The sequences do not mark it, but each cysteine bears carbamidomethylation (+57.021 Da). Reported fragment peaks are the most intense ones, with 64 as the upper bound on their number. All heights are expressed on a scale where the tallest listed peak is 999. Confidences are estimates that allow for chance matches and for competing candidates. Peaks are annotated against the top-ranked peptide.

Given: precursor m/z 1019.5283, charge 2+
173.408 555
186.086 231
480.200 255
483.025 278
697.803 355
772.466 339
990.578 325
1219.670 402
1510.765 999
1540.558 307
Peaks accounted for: 186.086 -> b2, 772.466 -> y8, 990.578 -> y10, 1510.765 -> y14
ID: NAATGIYEDLFAAGVIDAVK
Est. probability: 60%

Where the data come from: The sample analysed here came from Ferrimicrobium acidiphilum DSM 19497. The sample: strain: DSM 19497; material: cells. Digestion: trypsin. Which instrument and fragmentation? Orbitrap Fusion and HCD.